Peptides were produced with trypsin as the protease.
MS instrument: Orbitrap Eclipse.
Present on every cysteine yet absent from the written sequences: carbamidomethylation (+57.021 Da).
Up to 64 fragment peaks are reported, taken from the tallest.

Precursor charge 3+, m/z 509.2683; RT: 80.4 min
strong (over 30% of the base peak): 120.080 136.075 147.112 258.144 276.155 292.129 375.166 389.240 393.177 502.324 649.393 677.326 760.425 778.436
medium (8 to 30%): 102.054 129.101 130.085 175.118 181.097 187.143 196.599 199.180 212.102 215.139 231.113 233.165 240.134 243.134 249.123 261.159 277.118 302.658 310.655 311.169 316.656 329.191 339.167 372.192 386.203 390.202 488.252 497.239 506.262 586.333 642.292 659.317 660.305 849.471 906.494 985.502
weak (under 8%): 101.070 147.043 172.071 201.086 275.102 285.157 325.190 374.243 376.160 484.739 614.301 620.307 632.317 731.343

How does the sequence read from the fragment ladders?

The precursor is at m/z 509.2683, its charge is 3+, and its neutral mass is 1524.783 Da.

y series, C-terminal end first, starting from the mass of water plus a proton (19.018):
y1 147.112: +128.094 = K
y2 276.155: +129.043 = E
y3 389.240: +113.085 = L/I
y4 502.324: +113.084 = L/I
y5 649.393: +147.069 = F
y6 778.436: +129.043 = E
y7 849.471: +71.035 = A
y8 906.494: +57.023 = G
From the last y ion up to MH+: 619.30 = residues not identified by this step

For the b series, read from the N-terminus and start from a proton (1.007):
b2 292.129: +291.122 = a gap that fits Q + Y (order open)
b3 393.177: +101.048 = T
b4 506.262: +113.085 = L/I
b5 620.307: +114.045 = N
b6 677.326: +57.019 = G

From these steps alone: <gap 291.122>TLNGAEFLLEK. Leu and Ile weigh the same, so both are written L.

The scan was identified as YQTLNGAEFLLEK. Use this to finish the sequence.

- YQ: calculated 291.122, observed 291.122
The whole peptide comes to 1524.782 Da, against 1524.783 measured.

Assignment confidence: 0.99
Peak identities:
101.070: imm Q
102.054: imm E
120.080: imm F
129.101: y1-H2O
130.085: y1-NH3
136.075: imm Y
147.112: y1
172.071: int NG
187.143: int TL-CO
201.086: int AE
215.139: int TL
233.165: int FL-CO
243.134: int LE
249.123: int EF-CO
258.144: y2-H2O
261.159: int FL
275.102: b2-NH3
276.155: y2
277.118: int EF
285.157: int LNG
292.129: b2
372.192: int EFL-H2O
374.243: int FLL
375.166: b3-H2O
386.203: int TLNG
389.240: y3
390.202: int EFL
393.177: b3
488.252: b4-H2O
502.324: y4
506.262: b4
620.307: b5
649.393: y5
659.317: b6-H2O
660.305: b6-NH3
677.326: b6
731.343: b7-NH3
760.425: y6-H2O
778.436: y6
849.471: y7
906.494: y8